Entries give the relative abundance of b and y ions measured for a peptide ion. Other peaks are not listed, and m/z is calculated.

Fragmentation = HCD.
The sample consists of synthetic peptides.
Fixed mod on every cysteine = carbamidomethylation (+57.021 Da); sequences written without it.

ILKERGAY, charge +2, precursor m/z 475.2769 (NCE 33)
182.081 = 0.060 [y1+] / 227.175 = 0.060 [b2+] / 362.193 = 0.200 [y6++]
418.735 = 0.260 [y7++] / 466.241 = 0.080 [y4+] / 595.283 = 0.330 [y5+]
723.378 = 1.000 [y6+] / 768.473 = 0.020 [b7+] / 836.462 = 0.400 [y7+]

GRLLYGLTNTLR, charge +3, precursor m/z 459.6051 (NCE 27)
175.119 = 0.090 [y1+] / 214.130 = 0.020 [b2+] / 252.150 = 0.010 [y4++]
302.674 = 0.080 [y5++] / 327.214 = 0.050 [b3+] / 330.695 = 0.040 [b6++]
359.216 = 0.020 [y6++] / 387.237 = 0.020 [b7++] / 389.251 = 0.260 [y3+]
437.761 = 0.090 [b8++] / 440.298 = 0.300 [b4+] / 503.294 = 0.640 [y4+]
603.361 = 0.200 [b5+] / 604.341 = 1.000 [y5+] / 660.383 = 1.000 [b6+]
717.425 = 0.070 [y6+] / 773.467 = 0.380 [b7+] / 774.447 = 0.250 [y7+]
874.515 = 0.040 [b8+] / 937.510 = 0.010 [y8+]

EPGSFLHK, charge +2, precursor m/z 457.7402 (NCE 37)
147.113 = 0.324 [y1+] / 272.666 = 0.042 [y4++] / 284.172 = 1.000 [y2+]
316.182 = 0.085 [y5++] / 344.692 = 0.056 [y6++] / 393.219 = 0.113 [y7++]
397.256 = 0.296 [y3+] / 544.324 = 0.225 [y4+] / 631.356 = 0.099 [y5+]
688.378 = 0.479 [y6+] / 768.367 = 0.014 [b7+] / 785.430 = 0.014 [y7+]